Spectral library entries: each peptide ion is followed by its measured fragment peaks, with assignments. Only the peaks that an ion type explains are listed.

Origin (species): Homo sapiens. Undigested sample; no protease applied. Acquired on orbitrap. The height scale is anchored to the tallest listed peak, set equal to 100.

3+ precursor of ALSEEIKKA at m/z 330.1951
(84.05, 3) <imm(E-H2O)>,
(84.08, 23) <imm(K-NH3)>,
(86.10, 100) <imm(L/I)>,
(90.06, 43) <y1>,
(102.06, 3) <imm(E)>,
(157.13, 90) <a2>,
(167.12, 3) <b2-H2O>,
(185.13, 15) <b2>,
(201.12, 5) <y2-NH3>,
(218.15, 11) <y2>,
(285.68, 3) <y5-H2O^2+>,
(346.12, 8) <SEE internal>,
(346.24, 11) <y3>,
(359.21, 3) <y6^2+>,
(370.28, 3) <IKK internal>,
(459.21, 2) <LSEE internal>,
(459.27, 3) <y8^2+>,
(459.33, 4) <y4>,
(499.33, 2) <EIKK internal>,
(570.37, 6) <y5-H2O>,
(588.37, 12) <y5>,
(699.40, 13) <y6-H2O>,
(717.41, 3) <y6>,
(804.45, 31) <y7>
How sure: almost certain, 99%

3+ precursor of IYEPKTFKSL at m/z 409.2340
(86.09, 100) <imm(L/I)>,
(102.06, 3) <imm(E)>,
(120.08, 13) <imm(F)>,
(132.10, 9) <y1>,
(136.08, 75) <imm(Y)>,
(201.12, 5) <y2-H2O>,
(219.13, 14) <y2>,
(221.13, 2) <TF-CO internal>,
(226.16, 19) <PK internal>,
(249.13, 2) <TF internal>,
(249.16, 19) <a2>,
(265.12, 47) <YE-CO internal>,
(276.17, 6) <FK internal>,
(277.16, 5) <b2>,
(293.11, 18) <YE internal>,
(327.20, 6) <PKT internal>,
(347.23, 7) <y3>,
(359.21, 2) <KTF-H2O internal>,
(362.23, 2) <y6^2+>,
(377.22, 5) <KTF internal>,
(464.25, 3) <TFKS internal>,
(466.27, 9) <y8-H2O^2+>,
(474.27, 5) <PKTF internal>,
(494.30, 4) <y4>,
(505.32, 3) <KTFK internal>,
(577.34, 2) <y5-H2O>,
(595.35, 10) <y5>,
(602.37, 18) <PKTFK internal>,
(689.40, 6) <PKTFKS internal>,
(723.44, 7) <y6>,
(802.48, 16) <y7-H2O>,
(820.49, 34) <y7>,
(931.52, 2) <y8-H2O>,
(1076.58, 4) <b9-H2O>,
(1112.61, 7) <y9>
How sure: almost certain, 99%

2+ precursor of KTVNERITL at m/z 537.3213
(84.08, 100) <imm(K-NH3)>,
(86.10, 18) <imm(L/I)>,
(101.11, 8) <a1>,
(102.06, 3) <imm(E)>,
(132.10, 3) <y1>,
(212.14, 4) <b2-H2O>,
(213.12, 3) <b2-NH3>,
(230.15, 6) <b2>,
(233.15, 4) <y2>,
(356.20, 2) <b6-NH3^2+>,
(364.71, 3) <b6^2+>,
(412.74, 2) <b7-NH3^2+>,
(471.78, 5) <b8^2+>,
(485.31, 2) <y4-NH3>,
(502.34, 6) <y4>,
(528.32, 18) <parent-H2O^2+>,
(528.81, 15) <parent-NH3^2+>,
(631.39, 7) <y5>,
(728.41, 5) <b6>,
(745.42, 39) <y6>,
(844.49, 58) <y7>,
(927.54, 8) <y8-H2O>,
(945.54, 61) <y8>
How sure: almost certain, 99%

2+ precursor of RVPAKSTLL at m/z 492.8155
(70.06, 20) <imm(P)>,
(72.08, 24) <imm(V)>,
(74.06, 6) <imm(T)>,
(84.08, 44) <imm(K-NH3)>,
(86.10, 100) <imm(L/I)>,
(112.09, 6) <imm(R-NH3)>,
(132.10, 9) <y1>,
(228.18, 14) <a2>,
(245.19, 32) <y2>,
(256.18, 44) <b2>,
(276.69, 7) <b5^2+>,
(311.20, 47) <b6-H2O^2+>,
(320.20, 14) <b6^2+>,
(361.72, 39) <b7-H2O^2+>,
(370.72, 34) <b7^2+>,
(418.26, 33) <b8-H2O^2+>,
(424.27, 42) <b4>,
(427.27, 27) <b8^2+>,
(483.81, 19) <parent-H2O^2+>,
(484.30, 9) <parent-NH3^2+>,
(485.27, 5) <PAKST internal>,
(535.33, 8) <b5-NH3>,
(552.36, 93) <b5>,
(598.35, 15) <PAKSTL internal>,
(611.40, 6) <a6>,
(621.38, 19) <b6-H2O>,
(639.39, 21) <b6>,
(712.45, 10) <a7>,
(722.43, 10) <b7-H2O>,
(729.46, 7) <y7>,
(740.44, 15) <b7>
How sure: almost certain, 99%

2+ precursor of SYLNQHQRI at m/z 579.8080
(86.10, 24) <imm(L/I)>,
(87.06, 4) <imm(N)>,
(101.07, 2) <imm(Q)>,
(110.07, 13) <imm(H)>,
(112.09, 2) <imm(R-NH3)>,
(136.08, 14) <imm(Y)>,
(200.14, 4) <LN-CO internal>,
(223.11, 100) <a2>,
(228.14, 5) <LN internal>,
(243.11, 3) <NQ internal>,
(251.10, 43) <b2>,
(266.12, 3) <QH internal>,
(277.16, 2) <y4^2+>,
(288.20, 14) <y2>,
(332.68, 3) <y5-NH3^2+>,
(346.18, 5) <b3-H2O>,
(356.19, 2) <LNQ internal>,
(364.19, 8) <b3>,
(389.70, 7) <y6-NH3^2+>,
(398.21, 21) <y6^2+>,
(399.23, 3) <y3-NH3>,
(416.26, 22) <y3>,
(422.23, 2) <HQR internal>,
(446.25, 7) <y7-NH3^2+>,
(454.76, 24) <y7^2+>,
(478.23, 3) <b4>,
(505.74, 3) <b8-NH3^2+>,
(514.26, 5) <b8^2+>,
(536.29, 11) <y8^2+>,
(553.32, 35) <y4>,
(571.29, 10) <parent-NH3^2+>,
(664.35, 6) <y5-NH3>,
(681.38, 21) <y5>,
(726.32, 5) <b6-NH3>,
(743.35, 4) <b6>,
(778.40, 11) <y6-NH3>,
(795.43, 65) <y6>,
(891.48, 10) <y7-NH3>,
(908.51, 51) <y7>
How sure: almost certain, 99%